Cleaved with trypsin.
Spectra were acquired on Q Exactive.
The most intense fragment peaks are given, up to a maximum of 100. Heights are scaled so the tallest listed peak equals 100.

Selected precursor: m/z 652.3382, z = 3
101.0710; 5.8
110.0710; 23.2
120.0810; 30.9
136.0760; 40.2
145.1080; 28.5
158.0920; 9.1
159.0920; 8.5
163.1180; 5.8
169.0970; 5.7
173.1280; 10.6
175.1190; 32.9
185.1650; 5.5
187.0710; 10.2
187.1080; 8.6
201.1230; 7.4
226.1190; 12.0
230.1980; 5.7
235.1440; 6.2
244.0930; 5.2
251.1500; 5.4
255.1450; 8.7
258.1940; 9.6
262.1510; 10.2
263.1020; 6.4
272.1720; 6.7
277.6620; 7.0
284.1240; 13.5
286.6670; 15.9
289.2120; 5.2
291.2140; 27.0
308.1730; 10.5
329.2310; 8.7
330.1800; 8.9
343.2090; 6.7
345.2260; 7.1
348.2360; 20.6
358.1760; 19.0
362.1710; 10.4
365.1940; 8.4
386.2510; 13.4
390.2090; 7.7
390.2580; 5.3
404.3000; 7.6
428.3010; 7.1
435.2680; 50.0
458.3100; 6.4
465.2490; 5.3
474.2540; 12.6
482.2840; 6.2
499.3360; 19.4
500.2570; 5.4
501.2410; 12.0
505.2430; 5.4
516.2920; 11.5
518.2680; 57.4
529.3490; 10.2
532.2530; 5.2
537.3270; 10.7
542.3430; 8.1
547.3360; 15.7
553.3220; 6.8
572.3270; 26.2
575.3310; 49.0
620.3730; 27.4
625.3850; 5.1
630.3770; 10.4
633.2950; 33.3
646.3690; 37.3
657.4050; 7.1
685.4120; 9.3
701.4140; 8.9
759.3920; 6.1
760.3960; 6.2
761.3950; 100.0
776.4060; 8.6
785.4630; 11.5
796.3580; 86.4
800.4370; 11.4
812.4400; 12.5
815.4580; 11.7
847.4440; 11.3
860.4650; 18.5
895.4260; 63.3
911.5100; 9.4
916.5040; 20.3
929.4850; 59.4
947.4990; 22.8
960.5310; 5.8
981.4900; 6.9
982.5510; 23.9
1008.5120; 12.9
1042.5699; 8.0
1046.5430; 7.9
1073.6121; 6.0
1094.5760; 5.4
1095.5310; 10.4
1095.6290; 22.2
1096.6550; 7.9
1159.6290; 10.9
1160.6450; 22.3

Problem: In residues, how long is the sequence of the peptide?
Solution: Length: 16 residues.

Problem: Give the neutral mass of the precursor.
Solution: That works out to 1953.993 Da: (m/z − 1.00728) × 3.

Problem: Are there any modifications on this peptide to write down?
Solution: Yes, it has an iTRAQ 4-plex tag on the N-terminus.

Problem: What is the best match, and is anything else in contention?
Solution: (+144.10)-YGPIADVSIVYDQQSR (99%)

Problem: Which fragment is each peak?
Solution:
* 761.3950 = b(6)
* 796.3580 = y(6)
* 895.4260 = y(7)
* 929.4850 = b(8)-H2O
* 518.2680 = y(4)
* 575.3310 = b(4)
* 136.0760 = imm. Y
* 646.3690 = b(5)
* 633.2950 = y(5)
* 175.1190 = y(1)
* 145.1080 = tag ion
* 947.4990 = b(8)
* 860.4650 = b(7)
* 547.3360 = a(4)
* 1008.5120 = y(8)
* 501.2410 = y(4)-NH3
* 173.1280 = SI-CO internal
* 308.1730 = b(1)
* 262.1510 = y(2)
* 187.0710 = AD internal
* 158.0920 = y(1)-NH3
* 187.1080 = VS internal
* 365.1940 = b(2)
* 1042.5699 = b(9)-H2O
* 390.2090 = y(3)
* 201.1230 = SI internal
* 101.0710 = imm. Q
* 169.0970 = VS-H2O internal
* 500.2570 = y(4)-H2O
* 244.0930 = DQ internal